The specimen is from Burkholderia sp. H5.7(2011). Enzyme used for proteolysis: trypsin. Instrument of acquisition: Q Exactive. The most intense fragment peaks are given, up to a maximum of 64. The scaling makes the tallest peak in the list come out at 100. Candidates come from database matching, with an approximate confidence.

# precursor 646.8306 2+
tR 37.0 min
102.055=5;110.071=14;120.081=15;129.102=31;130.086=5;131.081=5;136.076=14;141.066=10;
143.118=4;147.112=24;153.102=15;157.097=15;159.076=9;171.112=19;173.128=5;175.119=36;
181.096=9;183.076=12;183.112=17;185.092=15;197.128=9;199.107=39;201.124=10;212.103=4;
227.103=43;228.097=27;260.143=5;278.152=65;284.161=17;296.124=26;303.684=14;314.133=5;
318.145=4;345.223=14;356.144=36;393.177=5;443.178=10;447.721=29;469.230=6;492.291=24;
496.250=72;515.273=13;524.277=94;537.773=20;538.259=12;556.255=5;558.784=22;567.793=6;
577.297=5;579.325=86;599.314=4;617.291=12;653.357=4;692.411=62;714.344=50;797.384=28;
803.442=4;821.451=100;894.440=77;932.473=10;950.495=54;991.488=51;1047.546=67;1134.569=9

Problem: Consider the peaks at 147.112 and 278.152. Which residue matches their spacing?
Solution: The residue matching the gap of 131.040 is methionine (M), residue mass 131.040.

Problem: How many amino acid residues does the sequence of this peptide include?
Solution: 12 residues in total.

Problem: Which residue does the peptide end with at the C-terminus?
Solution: K, that is, lysine.

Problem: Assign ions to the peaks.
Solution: y1+ 147.11, y2+ 278.15, y3+ 393.18, y5+ 577.30, y7+ 797.38, y8+ 894.44, y8++ 447.72, y9+ 991.49, y9++ 496.25, b2+ 201.12, y1-H2O+ 129.10, y1-NH3+ 130.09, y2-H2O+ 260.14, y10-H2O++ 537.77, y10-NH3++ 538.26, b2-H2O+ 183.11, b3-H2O+ 284.16, a2+ 173.13, int PGY 318.15, int PPGYAL 599.31, int PGYALD 617.29, immonium Y 136.08

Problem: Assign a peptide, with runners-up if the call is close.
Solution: LSTPPGYALDMK
Reliability: 99%

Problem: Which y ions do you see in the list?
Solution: y1, y2, y3, y5, y7, y8 and y9.

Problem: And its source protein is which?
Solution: Ornithine carbamoyltransferase (argF, A0AA88Z7U7, Burkholderia cepacia), residues 183 to 194 (shared; other genes: 6).